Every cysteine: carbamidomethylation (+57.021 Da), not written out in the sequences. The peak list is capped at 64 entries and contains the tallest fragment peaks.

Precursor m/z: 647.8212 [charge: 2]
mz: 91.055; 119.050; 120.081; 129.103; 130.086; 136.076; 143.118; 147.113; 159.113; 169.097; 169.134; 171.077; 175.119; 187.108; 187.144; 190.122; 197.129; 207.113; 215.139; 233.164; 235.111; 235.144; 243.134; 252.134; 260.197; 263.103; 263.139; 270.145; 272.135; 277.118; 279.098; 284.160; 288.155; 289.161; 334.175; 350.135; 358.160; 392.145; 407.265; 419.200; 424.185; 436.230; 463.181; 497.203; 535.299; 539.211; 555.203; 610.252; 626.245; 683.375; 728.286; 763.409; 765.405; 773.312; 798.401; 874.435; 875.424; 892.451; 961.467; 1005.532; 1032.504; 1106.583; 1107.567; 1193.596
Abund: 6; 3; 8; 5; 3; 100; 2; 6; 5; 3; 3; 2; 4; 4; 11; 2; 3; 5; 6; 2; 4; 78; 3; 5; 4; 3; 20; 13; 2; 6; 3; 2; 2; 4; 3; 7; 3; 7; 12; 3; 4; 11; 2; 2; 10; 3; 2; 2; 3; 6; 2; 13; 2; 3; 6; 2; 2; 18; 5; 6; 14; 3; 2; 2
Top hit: YVAYDFEFLK, 0.99
Monoisotopic mass: 1293.6281 Da; Precursor error: -0.2 ppm; Bonds covered: 7 of 9; Organism: Elysia crispata
Labelled peaks: 120.081 -> imm F, 129.103 -> y1-H2O+, 130.086 -> y1-NH3+, 136.076 -> imm Y, 147.113 -> y1+, 235.144 -> a2+, 260.197 -> y2+, 263.103 -> int DF, 263.139 -> b2+, 277.118 -> int FE, 279.098 -> int YD, 334.175 -> b3+, 350.135 -> int AYD, 392.145 -> int DFE, 407.265 -> y3+, 424.185 -> int FEF, 497.203 -> int AYDF, 539.211 -> int DFEF, 683.375 -> y5+, 798.401 -> y6+, 961.467 -> y7+, 1032.504 -> y8+

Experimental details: The sample is from Elysia crispata. The sample: material: mucus; time: adult. Digestion protease: trypsin. Recorded with HCD fragmentation (instrument: Q Exactive).